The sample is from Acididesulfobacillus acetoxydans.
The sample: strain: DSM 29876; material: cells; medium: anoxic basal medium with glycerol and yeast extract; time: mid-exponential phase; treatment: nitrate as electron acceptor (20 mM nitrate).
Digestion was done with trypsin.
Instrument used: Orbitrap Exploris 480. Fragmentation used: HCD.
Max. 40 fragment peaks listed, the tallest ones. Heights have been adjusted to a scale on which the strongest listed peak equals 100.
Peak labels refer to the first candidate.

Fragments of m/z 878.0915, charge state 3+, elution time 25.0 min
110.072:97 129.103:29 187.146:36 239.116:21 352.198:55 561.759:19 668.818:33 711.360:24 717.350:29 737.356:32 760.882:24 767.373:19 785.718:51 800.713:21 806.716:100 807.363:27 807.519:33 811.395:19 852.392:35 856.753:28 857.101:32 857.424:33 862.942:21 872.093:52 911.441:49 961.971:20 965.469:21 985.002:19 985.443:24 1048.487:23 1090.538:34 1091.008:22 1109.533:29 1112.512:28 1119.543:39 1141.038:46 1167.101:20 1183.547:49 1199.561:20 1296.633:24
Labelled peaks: {"y6": 737.356, "y7": 852.392, "y8": 965.469, "y9": 1112.512, "y10": 1183.547, "y11": 1296.633, "y12++": 717.350, "y15++": 911.441, "y16++": 961.971, "y19++": 1141.038, "y20+++": 806.716, "b3": 352.198, "b7": 811.395, "b10": 1199.561, "b11++": 668.818, "b13++": 760.882, "y10-CH4SO": 1119.543, "a2": 187.146, "precursor-CH4SO+++": 856.753, "precursor-H2O+++": 872.093, "int. HT": 239.116, "Imm-H": 110.072}
Rank 1: TLHTEQTPYQHLAM(+15.99)IDTEQFGR [good, 90%]
Modifications: oxidation on M14 | Formula: C114H174N32O38S | Theoretical neutral mass: 2631.2388 Da | From protein: Polyamine aminopropyltransferase (speE, A0A8S0W6K7) | Residues: 22-43 | Species: Acididesulfobacillus acetoxydans | Measured neutral mass: 2631.253 Da